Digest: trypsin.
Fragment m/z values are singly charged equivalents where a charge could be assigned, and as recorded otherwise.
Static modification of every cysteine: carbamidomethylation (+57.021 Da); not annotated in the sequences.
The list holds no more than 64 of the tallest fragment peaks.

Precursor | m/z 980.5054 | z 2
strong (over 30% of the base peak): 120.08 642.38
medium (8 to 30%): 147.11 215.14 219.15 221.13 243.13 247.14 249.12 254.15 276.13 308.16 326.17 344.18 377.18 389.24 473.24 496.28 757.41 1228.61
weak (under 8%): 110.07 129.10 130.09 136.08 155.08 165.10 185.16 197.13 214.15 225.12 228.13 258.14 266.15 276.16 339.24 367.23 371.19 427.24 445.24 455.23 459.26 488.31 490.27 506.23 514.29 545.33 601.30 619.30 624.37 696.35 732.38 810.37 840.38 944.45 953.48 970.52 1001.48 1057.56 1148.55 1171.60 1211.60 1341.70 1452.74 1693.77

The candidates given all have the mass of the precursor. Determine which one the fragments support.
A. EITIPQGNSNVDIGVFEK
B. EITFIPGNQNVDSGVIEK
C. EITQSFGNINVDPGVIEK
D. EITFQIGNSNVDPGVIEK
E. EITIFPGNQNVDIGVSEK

D, namely EITFQIGNSNVDPGVIEK.

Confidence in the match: 99%
Identified fragments:
F immonium 120.08
y1-H2O 129.10
y1-NH3 130.09
y1 147.11
int PG 155.08
a2 215.14
int TF-CO 221.13
b2-H2O 225.12
b2 243.13
int TF 249.12
int PGV 254.15
y2-H2O 258.14
int FQ 276.13
y2 276.16
b3-H2O 326.17
b3 344.18
int PGVI 367.23
int TFQ 377.18
y3 389.24
b4-H2O 473.24
y4 488.31
int ITFQ 490.27
int PGVIE 496.28
y5 545.33
b5-H2O 601.30
b5 619.30
y6-H2O 624.37
y6 642.38
y7 757.41
y9 970.52
y10 1057.56
y11 1171.60
y12-NH3 1211.60
y12 1228.61
y13 1341.70
y14-NH3 1452.74